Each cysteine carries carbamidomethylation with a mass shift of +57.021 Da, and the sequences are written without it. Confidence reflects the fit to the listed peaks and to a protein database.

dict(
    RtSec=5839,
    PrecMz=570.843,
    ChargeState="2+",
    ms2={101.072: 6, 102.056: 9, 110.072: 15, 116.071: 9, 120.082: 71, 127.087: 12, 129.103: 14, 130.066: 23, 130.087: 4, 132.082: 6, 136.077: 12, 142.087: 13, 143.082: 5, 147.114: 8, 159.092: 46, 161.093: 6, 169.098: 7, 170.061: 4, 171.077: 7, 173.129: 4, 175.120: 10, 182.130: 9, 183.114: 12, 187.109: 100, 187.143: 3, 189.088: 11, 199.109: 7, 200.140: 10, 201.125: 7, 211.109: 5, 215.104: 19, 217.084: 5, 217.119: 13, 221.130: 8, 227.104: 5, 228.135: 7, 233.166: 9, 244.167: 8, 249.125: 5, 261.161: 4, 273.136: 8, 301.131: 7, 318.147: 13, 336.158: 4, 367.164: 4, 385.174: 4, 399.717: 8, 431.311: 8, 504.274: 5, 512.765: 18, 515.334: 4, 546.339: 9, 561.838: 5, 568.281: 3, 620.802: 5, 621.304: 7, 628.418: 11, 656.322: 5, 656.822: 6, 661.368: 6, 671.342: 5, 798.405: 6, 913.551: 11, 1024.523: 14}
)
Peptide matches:
1. QVDGILQIVR: 0.90
Modified residues: none
Chemical formula: C50H89N15O15
Protein match: Obg-like ATPase homolog (CAALFM_C604450WA, A0A1D8PQE7)
Residues: 125-134
Species: Candida albicans
Ions assigned:
101.072	a1
175.120	y1
200.140	a2
211.109	b2-17
228.135	b2
515.334	y4
561.838	precursor-18^2
628.418	y5
913.551	y8

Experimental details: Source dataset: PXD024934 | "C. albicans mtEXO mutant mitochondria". The biological source of the sample is Candida albicans. Experimental condition: material: isolated mitochondria; extract: FASP trypsin digest. enzyme=trypsin. Mass spectrometer LTQ Orbitrap Elite, fragmentation HCD.